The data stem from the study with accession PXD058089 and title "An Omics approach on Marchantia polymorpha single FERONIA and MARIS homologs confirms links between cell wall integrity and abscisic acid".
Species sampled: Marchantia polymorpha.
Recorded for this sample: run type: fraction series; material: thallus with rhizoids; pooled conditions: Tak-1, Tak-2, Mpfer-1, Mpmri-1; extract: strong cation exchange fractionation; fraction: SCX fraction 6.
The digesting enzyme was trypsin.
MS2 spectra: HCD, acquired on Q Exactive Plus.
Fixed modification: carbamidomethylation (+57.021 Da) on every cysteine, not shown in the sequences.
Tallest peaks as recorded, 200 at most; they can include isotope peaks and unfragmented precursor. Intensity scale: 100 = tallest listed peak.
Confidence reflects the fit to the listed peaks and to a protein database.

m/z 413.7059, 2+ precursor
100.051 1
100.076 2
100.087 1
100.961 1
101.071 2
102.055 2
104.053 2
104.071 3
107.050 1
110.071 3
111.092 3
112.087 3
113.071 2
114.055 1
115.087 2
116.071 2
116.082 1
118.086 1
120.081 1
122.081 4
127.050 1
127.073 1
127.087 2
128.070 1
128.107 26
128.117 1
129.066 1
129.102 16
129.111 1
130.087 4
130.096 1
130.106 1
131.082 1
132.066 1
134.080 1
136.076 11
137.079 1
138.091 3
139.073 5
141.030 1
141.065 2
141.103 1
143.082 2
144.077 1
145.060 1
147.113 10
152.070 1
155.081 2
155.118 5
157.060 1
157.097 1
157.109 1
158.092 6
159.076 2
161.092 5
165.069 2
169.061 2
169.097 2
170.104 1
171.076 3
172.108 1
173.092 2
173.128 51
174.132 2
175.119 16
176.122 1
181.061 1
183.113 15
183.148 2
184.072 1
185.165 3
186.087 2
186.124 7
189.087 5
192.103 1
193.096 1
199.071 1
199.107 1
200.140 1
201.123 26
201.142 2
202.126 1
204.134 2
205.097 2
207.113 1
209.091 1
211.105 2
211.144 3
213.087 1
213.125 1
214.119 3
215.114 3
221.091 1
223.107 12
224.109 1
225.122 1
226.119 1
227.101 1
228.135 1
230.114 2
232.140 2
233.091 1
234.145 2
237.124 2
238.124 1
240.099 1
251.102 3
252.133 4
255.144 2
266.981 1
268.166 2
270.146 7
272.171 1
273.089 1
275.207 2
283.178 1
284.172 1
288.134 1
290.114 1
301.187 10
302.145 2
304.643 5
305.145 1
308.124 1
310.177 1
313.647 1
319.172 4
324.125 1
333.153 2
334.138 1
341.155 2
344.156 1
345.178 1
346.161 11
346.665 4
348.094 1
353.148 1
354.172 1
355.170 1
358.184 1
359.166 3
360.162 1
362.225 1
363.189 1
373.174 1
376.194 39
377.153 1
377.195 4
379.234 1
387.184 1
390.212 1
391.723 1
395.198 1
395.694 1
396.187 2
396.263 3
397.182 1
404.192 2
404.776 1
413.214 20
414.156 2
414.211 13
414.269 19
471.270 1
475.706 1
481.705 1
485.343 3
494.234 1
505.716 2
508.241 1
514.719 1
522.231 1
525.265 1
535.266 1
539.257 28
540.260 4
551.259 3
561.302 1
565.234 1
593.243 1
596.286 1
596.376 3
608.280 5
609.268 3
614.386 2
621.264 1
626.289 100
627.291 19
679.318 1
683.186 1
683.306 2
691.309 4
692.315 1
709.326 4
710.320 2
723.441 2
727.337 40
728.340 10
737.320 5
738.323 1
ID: VTSYGSGR (99%)
Monoisotopic mass: 825.3981 Da; Mass error: -1.0 ppm; Cleavages seen: 7 of 7; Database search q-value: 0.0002; Protein's organism: Marchantia polymorpha; Observed mass: 825.397 Da; Order not fixed by the main ion series: none
Ions assigned: 112.09 = imm(R-NH3), 127.05 = internal GS-H2O, 136.08 = imm(Y), 137.08 = imm(Y) iso1, 145.06 = internal GS, 157.11 = y1-H2O, 158.09 = y1-NH3, 161.09 = internal TS-CO, 171.08 = internal TS-H2O, 173.13 = a2, 174.13 = a2 iso1, 175.12 = y1, 176.12 = y1 iso1, 183.11 = b2-H2O, 189.09 = internal TS, 193.10 = internal YG-CO, 201.12 = b2, 202.13 = b2 iso1, 215.11 = y2-NH3, 221.09 = internal YG, 223.11 = internal SY-CO, 224.11 = internal SY-CO iso1, 232.14 = y2, 233.09 = internal SY-H2O, 251.10 = internal SY, 270.15 = b3-H2O, 290.11 = internal SYG-H2O, 302.15 = y3-NH3, 304.64 = y6-H2O^2+, 305.15 = y6-H2O^2+ iso1, 308.12 = internal SYG, 313.65 = y6^2+, 319.17 = y3, 355.17 = y7-H2O^2+, 358.18 = y4-H2O, 359.17 = y4-NH3, 376.19 = y4, 377.20 = y4 iso1, 508.24 = b5, 522.23 = y5-NH3, 539.26 = y5, 540.26 = y5 iso1, 608.28 = y6-H2O, 609.27 = y6-NH3, 626.29 = y6, 627.29 = y6 iso1, 709.33 = y7-H2O, 727.34 = y7, 728.34 = y7 iso1